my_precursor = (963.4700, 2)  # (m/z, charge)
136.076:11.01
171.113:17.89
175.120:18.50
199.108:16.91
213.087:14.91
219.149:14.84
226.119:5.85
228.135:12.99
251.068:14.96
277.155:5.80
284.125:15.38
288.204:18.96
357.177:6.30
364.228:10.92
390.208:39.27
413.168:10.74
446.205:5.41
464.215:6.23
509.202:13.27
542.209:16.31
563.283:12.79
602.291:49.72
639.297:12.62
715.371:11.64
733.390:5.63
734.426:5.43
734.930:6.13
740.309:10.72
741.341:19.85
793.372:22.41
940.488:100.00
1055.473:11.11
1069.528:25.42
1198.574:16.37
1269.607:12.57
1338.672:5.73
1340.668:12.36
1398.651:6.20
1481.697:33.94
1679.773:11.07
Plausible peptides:
- FVPTPDAEEPQLPDGTGR: firm, 99%
Chemical formula: C84H128N22O30
Calculated monoisotopic mass: 1924.9167 Da
Error: +4.6 ppm
Source protein: Protein transport protein Sec16A (SEC16A, O15027)
Order taken from the database: F1-V2, P3-T4, P5-D6, P10-Q11, P13-D14, G15-G17
Assignments:
136.076:11.01 [unassigned]
171.113:17.89 [int. PT-CO]
175.120:18.50 [y1]
199.108:16.91 [int. PT]
213.087:14.91 [int. PD]
219.149:14.84 [a2]
226.119:5.85 [int. PQ]
228.135:12.99 [unassigned]
251.068:14.96 [unassigned]
277.155:5.80 [unassigned]
284.125:15.38 [int. PDA]
288.204:18.96 [unassigned]
357.177:6.30 [unassigned]
364.228:10.92 [unassigned]
390.208:39.27 [y4]
413.168:10.74 [int. PDAE]
446.205:5.41 [unassigned]
464.215:6.23 [unassigned]
509.202:13.27 [unassigned]
542.209:16.31 [int. PDAEE]
563.283:12.79 [unassigned]
602.291:49.72 [y6]
639.297:12.62 [unassigned]
715.371:11.64 [y7]
733.390:5.63 [unassigned]
734.426:5.43 [unassigned]
734.930:6.13 [unassigned]
740.309:10.72 [unassigned]
741.341:19.85 [y14++]
793.372:22.41 [unassigned]
940.488:100.00 [y9]
1055.473:11.11 [unassigned]
1069.528:25.42 [y10]
1198.574:16.37 [y11]
1269.607:12.57 [y12]
1338.672:5.73 [unassigned]
1340.668:12.36 [unassigned]
1398.651:6.20 [unassigned]
1481.697:33.94 [y14]
1679.773:11.07 [y16]

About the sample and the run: This one is from Homo sapiens. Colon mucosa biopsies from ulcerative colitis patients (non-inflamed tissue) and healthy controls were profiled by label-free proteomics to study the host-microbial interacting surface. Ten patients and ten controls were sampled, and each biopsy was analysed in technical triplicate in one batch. Fragmentation method: HCD.